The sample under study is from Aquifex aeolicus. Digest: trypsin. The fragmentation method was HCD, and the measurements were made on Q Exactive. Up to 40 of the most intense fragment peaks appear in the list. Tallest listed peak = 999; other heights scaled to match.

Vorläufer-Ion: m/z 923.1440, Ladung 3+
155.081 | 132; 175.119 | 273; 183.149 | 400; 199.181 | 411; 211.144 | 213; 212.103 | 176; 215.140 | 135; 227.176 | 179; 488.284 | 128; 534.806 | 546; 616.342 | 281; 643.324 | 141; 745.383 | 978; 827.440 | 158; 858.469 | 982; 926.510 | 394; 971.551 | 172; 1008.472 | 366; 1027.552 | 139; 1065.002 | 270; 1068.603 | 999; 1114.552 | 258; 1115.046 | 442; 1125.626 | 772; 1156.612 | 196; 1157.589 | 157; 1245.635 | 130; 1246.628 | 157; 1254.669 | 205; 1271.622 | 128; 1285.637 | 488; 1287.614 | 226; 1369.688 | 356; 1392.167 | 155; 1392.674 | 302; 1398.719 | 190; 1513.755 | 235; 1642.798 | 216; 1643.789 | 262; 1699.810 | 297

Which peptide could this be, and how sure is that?
IIGATAHYVTEELDEGPIIEQDVVR
Probability: 99%

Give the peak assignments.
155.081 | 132 internal GP; 175.119 | 273 y1; 183.149 | 400 internal PI-CO; 199.181 | 411 a2; 211.144 | 213 internal PI; 212.103 | 176 unknown; 215.140 | 135 unknown; 227.176 | 179 b2; 488.284 | 128 y4; 534.806 | 546 y9++; 616.342 | 281 y5; 643.324 | 141 b12++; 745.383 | 978 y6; 827.440 | 158 b8; 858.469 | 982 y7; 926.510 | 394 b9; 971.551 | 172 y8; 1008.472 | 366 unknown; 1027.552 | 139 b10; 1065.002 | 270 unknown; 1068.603 | 999 y9; 1114.552 | 258 unknown; 1115.046 | 442 unknown; 1125.626 | 772 y10; 1156.612 | 196 unknown; 1157.589 | 157 unknown; 1245.635 | 130 unknown; 1246.628 | 157 unknown; 1254.669 | 205 y11; 1271.622 | 128 unknown; 1285.637 | 488 b12; 1287.614 | 226 unknown; 1369.688 | 356 y12; 1392.167 | 155 unknown; 1392.674 | 302 unknown; 1398.719 | 190 b13; 1513.755 | 235 b14; 1642.798 | 216 b15; 1643.789 | 262 b15 13C; 1699.810 | 297 b16

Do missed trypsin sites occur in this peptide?
Missed sites: 0.

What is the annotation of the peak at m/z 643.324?
At m/z 643.324: b12++, corresponding to the first 12 residues (IIGATAHYVTEE), charge 2+.

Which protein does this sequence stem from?
Formyltetrahydrofolate deformylase (purU, O67681), residues 214 to 238.

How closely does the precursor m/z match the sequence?
Calculation gives m/z 923.1431, hence an error of +0.9 ppm.